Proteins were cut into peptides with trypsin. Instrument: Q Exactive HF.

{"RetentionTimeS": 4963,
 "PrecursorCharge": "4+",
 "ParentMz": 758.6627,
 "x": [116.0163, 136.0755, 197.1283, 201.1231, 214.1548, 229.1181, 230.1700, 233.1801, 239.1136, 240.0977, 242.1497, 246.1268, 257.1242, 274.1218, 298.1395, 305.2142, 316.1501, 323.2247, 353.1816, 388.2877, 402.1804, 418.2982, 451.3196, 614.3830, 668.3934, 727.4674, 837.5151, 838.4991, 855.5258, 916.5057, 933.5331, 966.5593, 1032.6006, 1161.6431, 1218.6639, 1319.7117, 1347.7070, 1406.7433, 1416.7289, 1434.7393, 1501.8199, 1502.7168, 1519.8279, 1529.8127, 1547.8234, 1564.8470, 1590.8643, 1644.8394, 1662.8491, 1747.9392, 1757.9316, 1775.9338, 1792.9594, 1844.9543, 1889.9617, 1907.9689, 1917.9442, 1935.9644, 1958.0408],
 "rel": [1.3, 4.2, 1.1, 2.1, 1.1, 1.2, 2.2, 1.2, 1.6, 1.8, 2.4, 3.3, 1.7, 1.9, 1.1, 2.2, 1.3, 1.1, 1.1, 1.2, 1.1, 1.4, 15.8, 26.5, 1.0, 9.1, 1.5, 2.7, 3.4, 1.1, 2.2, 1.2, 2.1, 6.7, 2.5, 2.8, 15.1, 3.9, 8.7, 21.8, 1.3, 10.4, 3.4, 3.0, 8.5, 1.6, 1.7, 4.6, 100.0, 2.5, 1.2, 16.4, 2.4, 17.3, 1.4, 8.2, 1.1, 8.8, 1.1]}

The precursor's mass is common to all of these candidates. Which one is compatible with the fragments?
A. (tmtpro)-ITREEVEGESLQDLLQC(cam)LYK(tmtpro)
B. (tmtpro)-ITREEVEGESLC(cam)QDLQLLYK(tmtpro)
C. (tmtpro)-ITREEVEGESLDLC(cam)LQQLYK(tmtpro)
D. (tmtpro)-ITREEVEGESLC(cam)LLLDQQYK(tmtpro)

The peptide is (tmtpro)-ITREEVEGESLDLC(cam)LQQLYK(tmtpro) (C). Looking at matched b and y ions, we get 11 for A, 11 for B, 15 for C and 10 for D.

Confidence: almost certain
Annotated peaks: y(1) (451.3196), y(2) (614.3830), y(3) (727.4674), y(4) (855.5258), b(1) (418.2982), b(5) (933.5331), b(6) (1032.6006), b(7) (1161.6431), b(8) (1218.6639), b(9) (1347.7070), b(10) (1434.7393), b(11) (1547.8234), b(12) (1662.8491), b(13) (1775.9338), b(14) (1935.9644), y(4)-H2O (837.5151), y(4)-NH3 (838.4991), y(5)-NH3 (966.5593), b(5)-NH3 (916.5057), b(10)-H2O (1416.7289), b(11)-H2O (1529.8127), b(12)-H2O (1644.8394), b(13)-H2O (1757.9316), b(14)-H2O (1917.9442), a(9) (1319.7117), a(10) (1406.7433), a(11) (1519.8279), a(13) (1747.9392), a(14) (1907.9689), int SL (201.1231), int LQ-CO (214.1548), int EV (229.1181), int LQ (242.1497), int LC(cam)-CO (246.1268), int QQ (257.1242), int LC(cam) (274.1218), int SLD-H2O (298.1395), int SLD (316.1501), int C(cam)LQ (402.1804), imm(Y) (136.0755), whole tag (305.2142)